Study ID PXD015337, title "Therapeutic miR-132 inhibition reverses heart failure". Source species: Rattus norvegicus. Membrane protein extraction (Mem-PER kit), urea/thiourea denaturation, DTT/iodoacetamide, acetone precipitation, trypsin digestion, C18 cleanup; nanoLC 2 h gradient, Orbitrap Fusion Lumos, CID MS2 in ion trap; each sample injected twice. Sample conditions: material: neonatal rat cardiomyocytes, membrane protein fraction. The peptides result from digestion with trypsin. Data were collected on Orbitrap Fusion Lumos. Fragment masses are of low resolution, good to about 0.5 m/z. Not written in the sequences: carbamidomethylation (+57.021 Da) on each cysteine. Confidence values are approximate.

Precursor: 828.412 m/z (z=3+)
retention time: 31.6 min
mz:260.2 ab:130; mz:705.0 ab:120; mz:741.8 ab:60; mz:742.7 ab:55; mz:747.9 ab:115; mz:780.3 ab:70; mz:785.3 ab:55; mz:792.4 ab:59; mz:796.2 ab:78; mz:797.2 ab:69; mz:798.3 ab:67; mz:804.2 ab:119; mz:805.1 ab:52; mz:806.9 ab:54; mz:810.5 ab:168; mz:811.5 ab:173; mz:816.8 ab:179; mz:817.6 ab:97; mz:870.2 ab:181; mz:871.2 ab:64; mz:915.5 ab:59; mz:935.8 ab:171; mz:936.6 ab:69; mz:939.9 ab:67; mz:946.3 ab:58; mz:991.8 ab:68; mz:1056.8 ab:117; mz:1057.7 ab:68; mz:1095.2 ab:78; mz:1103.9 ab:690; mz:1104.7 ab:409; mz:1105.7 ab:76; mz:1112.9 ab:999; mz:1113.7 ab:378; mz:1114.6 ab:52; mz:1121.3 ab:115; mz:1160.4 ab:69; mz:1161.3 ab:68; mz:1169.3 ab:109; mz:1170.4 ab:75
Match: ELENQMGSLKEQHLRDEADLK [90%]
Modifications: none
Monoisotopic mass: 2482.2122 Da
Matched intensity: 52%
Bonds covered: 6 of 20
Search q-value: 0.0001
Protein match: Sarcolemmal membrane-associated protein (Slmap, P0C219)
Observed mass: 2482.214 Da
Order not fixed by the main ion series: E1-L2, N4-Q5, G7-D19
Assignments: 1112.9 is b19++, 1103.9 is b19-H2O++ or b19-NH3++, 870.2 is y15++, 935.8 is y16++, 810.5 is b14-H2O++, 260.2 is y2+, 705.0 is y18+++, 1056.8 is y18++, 1121.3 is y19++, 747.9 is y19+++, 1169.3 is b20++, 785.3 is b7-NH3+